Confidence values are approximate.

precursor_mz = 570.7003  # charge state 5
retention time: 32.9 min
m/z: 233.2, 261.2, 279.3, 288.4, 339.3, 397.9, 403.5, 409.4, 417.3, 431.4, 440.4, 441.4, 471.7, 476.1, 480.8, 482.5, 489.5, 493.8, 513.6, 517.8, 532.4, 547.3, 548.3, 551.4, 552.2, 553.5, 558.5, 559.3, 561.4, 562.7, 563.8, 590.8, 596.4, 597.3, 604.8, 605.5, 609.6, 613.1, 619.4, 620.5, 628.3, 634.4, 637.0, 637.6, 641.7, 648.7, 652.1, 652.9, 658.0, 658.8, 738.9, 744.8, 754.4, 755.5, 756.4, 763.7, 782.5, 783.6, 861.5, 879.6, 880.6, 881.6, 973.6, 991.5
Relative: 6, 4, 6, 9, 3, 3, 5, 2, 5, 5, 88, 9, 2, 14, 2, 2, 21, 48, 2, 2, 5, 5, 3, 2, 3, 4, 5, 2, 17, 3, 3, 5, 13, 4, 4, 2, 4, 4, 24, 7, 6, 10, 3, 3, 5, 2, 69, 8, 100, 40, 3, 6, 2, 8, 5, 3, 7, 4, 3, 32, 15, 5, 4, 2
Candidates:
#1 MRDRARAHVDALRTHLAPYSDELR	almost certain, 99%
Mods: none | Precursor mass error: +0.8 ppm | Bonds covered: 5 of 23 | From protein: Apolipoprotein A-I (APOA1, P02647) | Residues: 172-195 | Species: Homo sapiens | Observed mass: 2848.465 Da
Assigned peaks: 288.4 [y2 or b2]; 417.3 [y3]; 440.4 [y7++]; 476.1 [y8++]; 619.4 [y5]; 620.5 [y5 isotope]; 634.4 [b16+++]; 658.0 [b17+++]; 782.5 [y6]; 861.5 [y7-H2O]; 879.6 [y7]; 880.6 [y7 isotope]

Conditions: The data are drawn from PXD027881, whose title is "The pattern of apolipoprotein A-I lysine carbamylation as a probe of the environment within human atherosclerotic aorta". The analysed material came from Homo sapiens. The peptides come from proteins digested with Glu-C. Acquired on Orbitrap Fusion Lumos with CID. Fragments were measured at unit resolution, so match them within 0.5 m/z.